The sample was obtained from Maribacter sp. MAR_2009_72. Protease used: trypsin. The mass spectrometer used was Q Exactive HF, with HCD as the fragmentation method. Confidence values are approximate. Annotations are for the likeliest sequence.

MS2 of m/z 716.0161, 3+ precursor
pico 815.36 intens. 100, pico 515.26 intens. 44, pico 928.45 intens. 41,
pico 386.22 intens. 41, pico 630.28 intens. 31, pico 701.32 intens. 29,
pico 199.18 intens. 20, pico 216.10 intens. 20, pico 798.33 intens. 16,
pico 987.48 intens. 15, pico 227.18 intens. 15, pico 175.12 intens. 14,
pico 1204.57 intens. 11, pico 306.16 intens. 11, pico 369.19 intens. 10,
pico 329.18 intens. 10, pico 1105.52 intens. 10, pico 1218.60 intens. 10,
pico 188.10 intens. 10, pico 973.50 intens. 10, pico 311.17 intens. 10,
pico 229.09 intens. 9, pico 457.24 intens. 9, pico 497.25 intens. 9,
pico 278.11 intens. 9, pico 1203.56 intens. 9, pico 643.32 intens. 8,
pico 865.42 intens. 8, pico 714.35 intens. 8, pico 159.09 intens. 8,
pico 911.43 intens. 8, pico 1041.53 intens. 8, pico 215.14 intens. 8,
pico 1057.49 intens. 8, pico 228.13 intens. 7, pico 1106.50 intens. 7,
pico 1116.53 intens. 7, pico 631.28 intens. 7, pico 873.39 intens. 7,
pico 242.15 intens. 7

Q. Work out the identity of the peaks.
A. 175.12 [y1], 386.22 [y3], 515.26 [y4], 630.28 [y5], 701.32 [y6], 815.36 [y7], 928.45 [y8], 1041.53 [y9], 216.10 [b2], 329.18 [b3], 457.24 [b4], 643.32 [b5], 714.35 [b6], 1218.60 [b11], 369.19 [y3-NH3], 497.25 [y4-H2O], 798.33 [y7-NH3], 911.43 [y8-NH3], 311.17 [b3-H2O], 188.10 [a2], 199.18 [internal-LL-CO], 215.14 [internal-TL], 227.18 [internal-LL], 228.13 [internal-NL], 242.15 [internal-LQ], 278.11 [internal-YN], 159.09 [immonium W]

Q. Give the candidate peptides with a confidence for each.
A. NTLQWAGGYNLLNADEPNR (very strong, 99%)

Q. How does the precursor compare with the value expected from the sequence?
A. m/z (calc) = 716.0153; error = +1.2 ppm.

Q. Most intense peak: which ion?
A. For m/z 815.36, the assignment is y7: the last 7 residues (NADEPNR), charge 1+.